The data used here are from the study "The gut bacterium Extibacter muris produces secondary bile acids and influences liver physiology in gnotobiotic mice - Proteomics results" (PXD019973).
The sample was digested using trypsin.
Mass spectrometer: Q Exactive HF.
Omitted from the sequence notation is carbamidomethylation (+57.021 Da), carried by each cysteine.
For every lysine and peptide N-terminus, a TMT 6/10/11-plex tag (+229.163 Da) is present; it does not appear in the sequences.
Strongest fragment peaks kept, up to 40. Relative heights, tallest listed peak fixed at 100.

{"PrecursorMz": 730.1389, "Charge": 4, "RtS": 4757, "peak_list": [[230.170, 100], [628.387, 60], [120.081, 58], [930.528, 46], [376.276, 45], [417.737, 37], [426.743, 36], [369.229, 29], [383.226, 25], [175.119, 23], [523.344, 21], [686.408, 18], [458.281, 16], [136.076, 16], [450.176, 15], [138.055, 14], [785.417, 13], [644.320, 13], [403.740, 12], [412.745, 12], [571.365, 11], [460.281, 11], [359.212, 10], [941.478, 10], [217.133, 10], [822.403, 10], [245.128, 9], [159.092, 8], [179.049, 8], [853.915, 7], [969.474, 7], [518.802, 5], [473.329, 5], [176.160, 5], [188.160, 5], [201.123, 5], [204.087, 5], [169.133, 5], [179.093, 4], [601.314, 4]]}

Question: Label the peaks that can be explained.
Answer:
ion	m/z
F immonium	120.081
Y immonium	136.076
internal SI	201.123
internal PF-CO	217.133
whole tag	230.170
internal PF	245.128
b1	359.212
y1	376.276
b5++	383.226
b6-H2O++	417.737
b6++	426.743
b2	458.281
b8++	518.802
y2	523.344
b3	571.365
b4	628.387
y3	686.408
y5	930.528
y13++	941.478

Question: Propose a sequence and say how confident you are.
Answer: EVLGHSIAQLNTENDHPFYFK - firm

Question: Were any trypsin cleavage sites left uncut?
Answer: No missed cleavages.

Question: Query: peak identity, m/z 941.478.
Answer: m/z 941.478 is labelled y13++, which refers to the last 13 residues (QLNTENDHPFYFK), charge 2+.

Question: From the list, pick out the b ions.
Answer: b1, b2, b3, b4, b5, b6 and b8.

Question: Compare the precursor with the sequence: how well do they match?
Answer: Theoretical m/z = 730.1367, thus error = +3.0 ppm.